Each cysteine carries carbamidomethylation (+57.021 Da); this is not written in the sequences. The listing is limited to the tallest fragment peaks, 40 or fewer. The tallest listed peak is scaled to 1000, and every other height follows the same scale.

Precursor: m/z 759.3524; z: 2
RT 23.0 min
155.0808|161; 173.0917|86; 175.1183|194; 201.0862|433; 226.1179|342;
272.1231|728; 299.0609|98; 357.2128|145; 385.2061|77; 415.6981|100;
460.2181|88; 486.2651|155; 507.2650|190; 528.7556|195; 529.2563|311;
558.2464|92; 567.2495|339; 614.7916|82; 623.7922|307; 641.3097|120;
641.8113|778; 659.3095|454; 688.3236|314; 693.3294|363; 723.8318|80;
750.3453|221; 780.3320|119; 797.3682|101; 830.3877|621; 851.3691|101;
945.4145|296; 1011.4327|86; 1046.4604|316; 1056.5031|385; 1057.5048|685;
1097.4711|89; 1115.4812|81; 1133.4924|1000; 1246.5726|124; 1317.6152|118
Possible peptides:
#1 AEALSTDHGEGFQR - high, 99%
Modified residues: none; Share of listed intensity explained: 62%; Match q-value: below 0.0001; Organism: Homo sapiens; Stretches of unproven order: G9-E10, G11-Q13
Peaks accounted for:
155.0808|161 n/a; 173.0917|86 a(2); 175.1183|194 y(1); 201.0862|433 b(2); 226.1179|342 n/a;
272.1231|728 b(3); 299.0609|98 n/a; 357.2128|145 a(4); 385.2061|77 b(4); 415.6981|100 y(7) 2+;
460.2181|88 n/a; 486.2651|155 n/a; 507.2650|190 y(4); 528.7556|195 n/a; 529.2563|311 n/a;
558.2464|92 y(10)-H2O 2+; 567.2495|339 y(10) 2+; 614.7916|82 y(11)-H2O 2+; 623.7922|307 y(11) 2+; 641.3097|120 n/a;
641.8113|778 n/a; 659.3095|454 y(12) 2+; 688.3236|314 n/a; 693.3294|363 y(6); 723.8318|80 y(13) 2+;
750.3453|221 precursor-H2O 2+; 780.3320|119 n/a; 797.3682|101 n/a; 830.3877|621 y(7); 851.3691|101 n/a;
945.4145|296 y(8); 1011.4327|86 b(10); 1046.4604|316 y(9); 1056.5031|385 n/a; 1057.5048|685 n/a;
1097.4711|89 n/a; 1115.4812|81 y(10)-H2O; 1133.4924|1000 y(10); 1246.5726|124 y(11); 1317.6152|118 y(12)

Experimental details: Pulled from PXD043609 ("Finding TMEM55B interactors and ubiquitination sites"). The sample was obtained from Homo sapiens. Conditions of this sample: strain: U2OS; material: cells; genotype: overexpression of TMEM55B-GFP; extract: GFP immunoprecipitation, gel bands. The digesting enzyme was trypsin. How were the spectra acquired? On Orbitrap Fusion Lumos, using HCD.